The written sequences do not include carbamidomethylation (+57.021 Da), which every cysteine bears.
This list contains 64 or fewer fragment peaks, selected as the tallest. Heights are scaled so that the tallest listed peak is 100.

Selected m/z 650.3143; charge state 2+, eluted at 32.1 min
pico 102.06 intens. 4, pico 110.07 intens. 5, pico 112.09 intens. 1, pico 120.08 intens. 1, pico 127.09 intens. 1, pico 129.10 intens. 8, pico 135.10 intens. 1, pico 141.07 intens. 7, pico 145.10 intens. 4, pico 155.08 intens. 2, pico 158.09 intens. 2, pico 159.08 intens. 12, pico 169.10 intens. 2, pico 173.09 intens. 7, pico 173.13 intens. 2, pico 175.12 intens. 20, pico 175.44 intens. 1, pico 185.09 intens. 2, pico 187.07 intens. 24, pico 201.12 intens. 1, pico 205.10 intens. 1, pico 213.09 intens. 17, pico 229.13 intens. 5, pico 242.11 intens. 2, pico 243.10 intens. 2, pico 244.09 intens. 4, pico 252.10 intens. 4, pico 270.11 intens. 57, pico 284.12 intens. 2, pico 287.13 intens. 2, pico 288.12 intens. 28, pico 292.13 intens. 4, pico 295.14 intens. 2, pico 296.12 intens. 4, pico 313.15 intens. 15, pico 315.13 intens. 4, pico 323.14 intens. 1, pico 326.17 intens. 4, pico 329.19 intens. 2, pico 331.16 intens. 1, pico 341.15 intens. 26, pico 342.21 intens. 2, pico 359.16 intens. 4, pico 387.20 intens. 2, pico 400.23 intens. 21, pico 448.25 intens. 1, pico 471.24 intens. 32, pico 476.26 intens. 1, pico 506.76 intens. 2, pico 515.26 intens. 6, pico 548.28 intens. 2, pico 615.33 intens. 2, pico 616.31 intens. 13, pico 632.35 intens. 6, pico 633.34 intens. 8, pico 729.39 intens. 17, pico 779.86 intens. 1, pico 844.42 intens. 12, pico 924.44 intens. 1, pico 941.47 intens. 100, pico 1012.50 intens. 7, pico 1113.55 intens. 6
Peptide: GETAPDLTDAGPR
ID confidence: 99%
Formula: C53H86N16O22; Calculated mass: 1298.6103 Da; Error: +2.9 ppm; Share of listed intensity explained: 82%; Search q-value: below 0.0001; Source protein: Amidase (Pden_2671, A1B5G4); Location: 232-244
Assigned peaks: 175.12 = y1, 329.19 = y3, 400.23 = y4, 515.26 = y5, 616.31 = y6, 729.39 = y7, 844.42 = y8, 941.47 = y9, 471.24 = y9++, 1012.50 = y10, 506.76 = y10++, 1113.55 = y11, 187.07 = b2, 288.12 = b3, 359.16 = b4, 158.09 = y1-NH3, 924.44 = y9-NH3, 548.28 = y11-H2O++, 270.11 = b3-H2O, 341.15 = b4-H2O, 159.08 = a2, 331.16 = a4, 127.09 = int GP-CO, 145.10 = int TA-CO, 155.08 = int GP, 169.10 = int AP, 173.09 = int TA, 185.09 = int PD-CO, 213.09 = int PD, 244.09 = int DAG, 284.12 = int APD, 326.17 = int PDL, 102.06 = imm(E), 112.09 = imm(R-NH3)

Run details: In terms of species, the sample is from Paracoccus denitrificans PD1222. Proteins were proteolysed with trypsin. The measurements were made on Q Exactive.